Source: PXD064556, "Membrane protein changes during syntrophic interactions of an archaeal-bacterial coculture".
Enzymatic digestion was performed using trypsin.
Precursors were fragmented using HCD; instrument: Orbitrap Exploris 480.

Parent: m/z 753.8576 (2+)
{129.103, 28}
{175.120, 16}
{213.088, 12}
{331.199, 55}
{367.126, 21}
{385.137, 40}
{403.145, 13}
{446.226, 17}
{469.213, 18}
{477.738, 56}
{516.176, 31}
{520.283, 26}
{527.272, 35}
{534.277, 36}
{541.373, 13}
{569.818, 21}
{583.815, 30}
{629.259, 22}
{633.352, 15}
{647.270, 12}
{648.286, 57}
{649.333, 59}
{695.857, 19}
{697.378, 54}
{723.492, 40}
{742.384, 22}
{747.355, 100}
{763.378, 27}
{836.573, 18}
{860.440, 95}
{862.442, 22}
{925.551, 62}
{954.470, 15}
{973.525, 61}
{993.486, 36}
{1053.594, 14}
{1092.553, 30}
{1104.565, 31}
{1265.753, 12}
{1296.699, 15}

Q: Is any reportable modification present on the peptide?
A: No modification to report.

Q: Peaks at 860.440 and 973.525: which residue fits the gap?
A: That is a gap of 113.085, so it matches leucine or isoleucine (L/I) (residue mass 113.084).

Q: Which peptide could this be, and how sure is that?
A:
  EGSEMLIVSDDPSK (confidence 0.99)

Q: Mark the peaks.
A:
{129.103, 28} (y1-H2O)
{175.120, 16} (unassigned)
{213.088, 12} (internal-DP)
{331.199, 55} (y3)
{367.126, 21} (unassigned)
{385.137, 40} (b4-H2O)
{403.145, 13} (b4)
{446.226, 17} (y4)
{469.213, 18} (unassigned)
{477.738, 56} (unassigned)
{516.176, 31} (b5-H2O)
{520.283, 26} (unassigned)
{527.272, 35} (unassigned)
{534.277, 36} (unassigned)
{541.373, 13} (unassigned)
{569.818, 21} (unassigned)
{583.815, 30} (unassigned)
{629.259, 22} (b6-H2O)
{633.352, 15} (unassigned)
{647.270, 12} (b6)
{648.286, 57} (y6)
{649.333, 59} (unassigned)
{695.857, 19} (unassigned)
{697.378, 54} (unassigned)
{723.492, 40} (unassigned)
{742.384, 22} (unassigned)
{747.355, 100} (y7)
{763.378, 27} (unassigned)
{836.573, 18} (unassigned)
{860.440, 95} (y8)
{862.442, 22} (unassigned)
{925.551, 62} (unassigned)
{954.470, 15} (unassigned)
{973.525, 61} (y9)
{993.486, 36} (unassigned)
{1053.594, 14} (unassigned)
{1092.553, 30} (unassigned)
{1104.565, 31} (y10)
{1265.753, 12} (unassigned)
{1296.699, 15} (unassigned)